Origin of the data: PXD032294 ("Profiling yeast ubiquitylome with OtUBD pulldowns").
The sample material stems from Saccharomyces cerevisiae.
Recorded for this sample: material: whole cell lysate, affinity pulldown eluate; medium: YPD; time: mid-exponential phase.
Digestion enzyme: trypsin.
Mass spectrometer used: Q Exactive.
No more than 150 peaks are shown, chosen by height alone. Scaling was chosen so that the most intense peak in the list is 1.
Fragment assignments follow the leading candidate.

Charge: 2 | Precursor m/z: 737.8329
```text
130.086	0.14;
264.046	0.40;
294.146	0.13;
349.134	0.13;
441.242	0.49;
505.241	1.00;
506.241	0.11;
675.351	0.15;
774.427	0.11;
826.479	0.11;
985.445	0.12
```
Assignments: 130.086 -> y1-NH3+, 264.046 -> b3+, 294.146 -> y2+, 441.242 -> y4-CH4SO+, 505.241 -> y4+, 506.241 -> y4+ 13C, 675.351 -> y6+, 985.445 -> y8+
Interpretation: C(+45.99)GGLLM(+15.99)YGIPNM(+15.99)K, probability 90%
Formula: C62H103N15O18S4 | Calculated monoisotopic mass: 1473.6488 Da | Precursor error: +1.6 ppm | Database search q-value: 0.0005 | Protein: Glutamate synthase [NADH] (GLT1, Q12680) | Location: 1817-1829